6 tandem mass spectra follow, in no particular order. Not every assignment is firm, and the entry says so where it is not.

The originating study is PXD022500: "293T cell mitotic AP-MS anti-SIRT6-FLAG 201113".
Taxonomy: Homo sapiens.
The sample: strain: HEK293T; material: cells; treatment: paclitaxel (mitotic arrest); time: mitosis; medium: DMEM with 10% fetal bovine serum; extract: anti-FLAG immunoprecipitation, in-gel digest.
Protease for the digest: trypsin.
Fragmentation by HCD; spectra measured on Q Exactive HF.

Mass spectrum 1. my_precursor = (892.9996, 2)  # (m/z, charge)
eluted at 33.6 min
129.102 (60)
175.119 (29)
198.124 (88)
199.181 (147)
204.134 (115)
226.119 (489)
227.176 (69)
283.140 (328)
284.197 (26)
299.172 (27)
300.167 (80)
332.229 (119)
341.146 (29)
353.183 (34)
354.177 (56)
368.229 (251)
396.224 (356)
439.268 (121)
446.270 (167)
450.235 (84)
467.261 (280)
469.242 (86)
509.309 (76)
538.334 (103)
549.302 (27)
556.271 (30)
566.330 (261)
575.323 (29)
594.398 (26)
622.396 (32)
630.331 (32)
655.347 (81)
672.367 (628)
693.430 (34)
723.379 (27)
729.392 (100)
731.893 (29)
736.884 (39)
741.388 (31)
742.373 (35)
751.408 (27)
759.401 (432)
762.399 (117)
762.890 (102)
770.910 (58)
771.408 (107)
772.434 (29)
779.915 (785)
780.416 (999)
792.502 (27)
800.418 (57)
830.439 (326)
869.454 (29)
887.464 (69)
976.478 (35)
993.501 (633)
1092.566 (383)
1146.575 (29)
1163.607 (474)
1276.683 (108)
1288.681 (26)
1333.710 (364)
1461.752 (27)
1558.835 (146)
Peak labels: {"332.229": "y2", "446.270": "y3", "575.323": "y4", "672.367": "y5", "759.401": "y6", "830.439": "y7", "993.501": "y8", "1092.566": "y9", "1163.607": "y10", "1276.683": "y11", "1333.710": "y12", "1558.835": "y14", "779.915": "y14(2+)", "227.176": "b2", "509.309": "b5", "622.396": "b6", "693.430": "b7", "792.502": "b8", "129.102": "y1-H2O", "655.347": "y5-NH3", "741.388": "y6-H2O", "742.373": "y6-NH3", "976.478": "y8-NH3", "1146.575": "y10-NH3", "630.331": "y11-NH3(2+)", "770.910": "y14-H2O(2+)", "771.408": "y14-NH3(2+)", "199.181": "a2", "594.398": "a6", "198.124": "int. PQ-CO", "226.119": "int. PQ", "283.140": "int. PQG", "284.197": "int. LAV", "299.172": "int. QGL", "300.167": "int. NK[+57.0215]", "341.146": "int. PEN", "396.224": "int. LPQG", "467.261": "int. PQGLA", "566.330": "int. PQGLAV", "780.416": "y14(2+) isotope"}
Proposed peptide: LLPQGLAVYASPENK[+57.0215]K (confidence 65%); or LLPQGLAVYASPENKK[+57.0215] (confidence 10%)
Same sequence; the site is what is uncertain.

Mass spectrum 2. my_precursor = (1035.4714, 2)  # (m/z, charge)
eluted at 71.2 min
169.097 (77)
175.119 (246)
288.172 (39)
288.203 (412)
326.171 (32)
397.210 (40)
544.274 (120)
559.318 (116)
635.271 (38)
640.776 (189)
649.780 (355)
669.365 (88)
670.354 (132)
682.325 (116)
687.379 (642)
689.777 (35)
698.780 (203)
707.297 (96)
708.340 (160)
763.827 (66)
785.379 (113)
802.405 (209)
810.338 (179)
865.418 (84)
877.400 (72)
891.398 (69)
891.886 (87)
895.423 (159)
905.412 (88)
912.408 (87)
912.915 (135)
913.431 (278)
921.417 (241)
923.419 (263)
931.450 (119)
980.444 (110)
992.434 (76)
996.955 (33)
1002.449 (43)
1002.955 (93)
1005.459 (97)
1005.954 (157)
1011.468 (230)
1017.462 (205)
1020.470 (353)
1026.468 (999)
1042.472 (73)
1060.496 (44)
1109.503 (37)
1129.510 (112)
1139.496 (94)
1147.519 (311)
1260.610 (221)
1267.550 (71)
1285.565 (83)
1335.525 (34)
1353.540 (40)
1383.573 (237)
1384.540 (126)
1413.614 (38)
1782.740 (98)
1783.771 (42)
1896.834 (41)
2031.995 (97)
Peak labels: {"175.119": "y1", "288.203": "y2", "559.318": "y5", "687.379": "y6", "802.405": "y7", "931.450": "y8", "1060.496": "y9", "1147.519": "y10", "1260.610": "y11", "810.338": "b7", "923.419": "b8", "1139.496": "b10", "1383.573": "b12", "1782.740": "b16", "669.365": "y6-H2O", "670.354": "y6-NH3", "785.379": "y7-NH3", "913.431": "y8-H2O", "1042.472": "y9-H2O", "1129.510": "y10-H2O", "169.097": "b2-H3PO4", "905.412": "b8-H2O", "992.434": "b9-H2O", "1026.468": "precursor-H2O(2+)", "544.274": "int. PAFID"}
Proposed peptide: S[+79.9663]VPAFIDISEEDQAAELR (confidence 70%)

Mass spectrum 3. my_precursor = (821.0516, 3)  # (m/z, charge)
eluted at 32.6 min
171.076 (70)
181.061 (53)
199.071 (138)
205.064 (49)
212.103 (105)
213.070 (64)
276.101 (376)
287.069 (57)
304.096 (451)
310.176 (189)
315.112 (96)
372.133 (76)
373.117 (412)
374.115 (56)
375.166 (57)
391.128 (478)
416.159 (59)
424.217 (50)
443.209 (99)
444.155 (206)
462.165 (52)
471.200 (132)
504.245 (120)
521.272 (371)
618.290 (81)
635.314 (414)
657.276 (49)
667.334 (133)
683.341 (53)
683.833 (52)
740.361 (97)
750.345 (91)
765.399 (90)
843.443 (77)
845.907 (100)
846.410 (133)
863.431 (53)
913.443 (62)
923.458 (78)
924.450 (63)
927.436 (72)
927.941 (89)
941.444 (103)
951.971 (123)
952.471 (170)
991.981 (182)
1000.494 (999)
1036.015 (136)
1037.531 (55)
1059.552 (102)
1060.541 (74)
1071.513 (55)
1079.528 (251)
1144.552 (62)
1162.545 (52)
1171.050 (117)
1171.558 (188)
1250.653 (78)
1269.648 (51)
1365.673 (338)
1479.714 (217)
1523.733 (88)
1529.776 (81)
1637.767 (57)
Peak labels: {"310.176": "y2", "424.217": "y3", "521.272": "y4", "635.314": "y5", "750.345": "y6", "863.431": "y7", "1059.552": "y9", "1529.776": "y12", "765.399": "y12(2+)", "843.443": "y14(2+)", "923.458": "y15(2+)", "951.971": "y16(2+)", "1000.494": "y17(2+)", "1036.015": "y18(2+)", "1079.528": "y19(2+)", "304.096": "b2", "391.128": "b3", "462.165": "b4", "504.245": "y4-NH3", "618.290": "y5-NH3", "991.981": "y17-NH3(2+)", "373.117": "b3-H2O", "444.155": "b4-H2O", "276.101": "a2", "212.103": "int. NP", "315.112": "int. PGC[+57.0215]", "372.133": "int. PGC[+57.0215]G", "375.166": "int. PNY", "471.200": "int. PGC[+57.0215]GV", "657.276": "int. PGC[+57.0215]GVW", "952.471": "y16(2+) isotope"}
Proposed peptide: C[+71.0371]ESAPGC[+57.0215]GVWQRPVIDNPNYK (confidence 75%)

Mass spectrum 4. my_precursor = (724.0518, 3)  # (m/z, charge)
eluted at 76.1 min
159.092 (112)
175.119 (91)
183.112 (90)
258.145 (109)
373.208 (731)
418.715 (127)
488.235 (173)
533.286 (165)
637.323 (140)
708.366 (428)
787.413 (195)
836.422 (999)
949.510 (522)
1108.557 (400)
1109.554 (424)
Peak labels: {"373.208": "y3", "488.235": "y4", "787.413": "y7", "1108.557": "y10", "637.323": "b5", "708.366": "b6", "836.422": "b7", "418.715": "b7(2+)", "949.510": "b8", "258.145": "y2-H2O", "1109.554": "y10 isotope"}
Proposed peptide: DIH[+57.0215]TLAQLISAYSLVDPEK (confidence 15%); or [+57.0215]-DIHTLAQLISAYSLVDPEK (confidence 15%); or D[+57.0215]IHTLAQLISAYSLVDPEK (confidence 5%)
Same sequence; the site is what is uncertain.

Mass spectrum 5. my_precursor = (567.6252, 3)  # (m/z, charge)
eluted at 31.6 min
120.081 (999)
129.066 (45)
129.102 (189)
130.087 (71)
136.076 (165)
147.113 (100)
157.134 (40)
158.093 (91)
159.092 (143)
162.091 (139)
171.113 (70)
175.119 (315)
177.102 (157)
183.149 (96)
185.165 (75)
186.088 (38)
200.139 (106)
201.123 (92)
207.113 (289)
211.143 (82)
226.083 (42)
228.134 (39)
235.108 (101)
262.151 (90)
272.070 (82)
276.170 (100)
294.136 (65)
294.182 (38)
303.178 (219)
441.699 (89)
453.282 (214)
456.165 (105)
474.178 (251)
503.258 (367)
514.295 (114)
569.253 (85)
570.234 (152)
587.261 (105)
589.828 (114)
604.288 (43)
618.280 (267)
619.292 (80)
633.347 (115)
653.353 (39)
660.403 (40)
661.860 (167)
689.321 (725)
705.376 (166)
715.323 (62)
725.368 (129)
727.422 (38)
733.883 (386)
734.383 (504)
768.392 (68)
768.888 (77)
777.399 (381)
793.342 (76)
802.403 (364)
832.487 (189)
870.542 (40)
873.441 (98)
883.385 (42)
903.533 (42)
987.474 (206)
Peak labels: {"175.119": "y1", "262.151": "y2", "633.347": "y11(2+)", "661.860": "y12(2+)", "705.376": "y13(2+)", "733.883": "y14(2+)", "777.399": "y15(2+)", "235.108": "b2", "158.093": "y1-NH3", "903.533": "y7-H2O", "725.368": "y14-NH3(2+)", "768.392": "y15-H2O(2+)", "768.888": "y15-NH3(2+)", "207.113": "a2", "186.088": "int. GAG", "120.081": "imm(F)", "734.383": "y14(2+) isotope"}
Proposed peptide: FSGSGAGTDFTLK[+57.0215]ISR (confidence 30%); or FSGSGAGTD[+57.0215]FTLKISR (confidence 5%)
Same sequence; the site is what is uncertain.

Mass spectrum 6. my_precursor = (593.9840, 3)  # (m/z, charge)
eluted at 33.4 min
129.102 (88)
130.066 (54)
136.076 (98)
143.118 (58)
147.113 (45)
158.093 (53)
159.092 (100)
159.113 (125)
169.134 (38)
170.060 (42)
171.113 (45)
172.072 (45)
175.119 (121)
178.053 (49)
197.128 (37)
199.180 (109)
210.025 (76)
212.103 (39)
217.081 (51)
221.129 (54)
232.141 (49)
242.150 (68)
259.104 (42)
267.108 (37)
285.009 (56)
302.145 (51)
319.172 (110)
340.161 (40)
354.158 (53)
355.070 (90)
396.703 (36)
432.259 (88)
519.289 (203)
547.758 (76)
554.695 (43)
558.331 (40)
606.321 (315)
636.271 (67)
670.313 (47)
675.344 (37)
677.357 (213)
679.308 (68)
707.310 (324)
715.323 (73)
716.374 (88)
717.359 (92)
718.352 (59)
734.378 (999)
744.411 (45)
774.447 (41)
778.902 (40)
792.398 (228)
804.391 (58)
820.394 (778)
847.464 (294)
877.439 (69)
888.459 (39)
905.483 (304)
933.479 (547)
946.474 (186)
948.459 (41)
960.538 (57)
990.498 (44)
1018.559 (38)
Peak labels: {"175.119": "y1", "232.141": "y2", "319.172": "y3", "432.259": "y4", "519.289": "y5", "606.321": "y6", "677.357": "y7", "734.378": "y8", "847.464": "y9", "960.538": "y10", "636.271": "b5", "707.310": "b6", "354.158": "b6(2+)", "820.394": "b7", "933.479": "b8", "158.093": "y1-NH3", "302.145": "y3-NH3", "716.374": "y8-H2O", "792.398": "a7", "905.483": "a8", "143.118": "int. LG-CO", "171.113": "int. LG", "242.150": "int. GAL", "136.076": "imm(Y)"}
Proposed peptide: [+57.0215]-YRSDGALLLGASSLSGR (confidence 65%); or YRSD[+57.0215]GALLLGASSLSGR (confidence 5%)
Same sequence; the site is what is uncertain.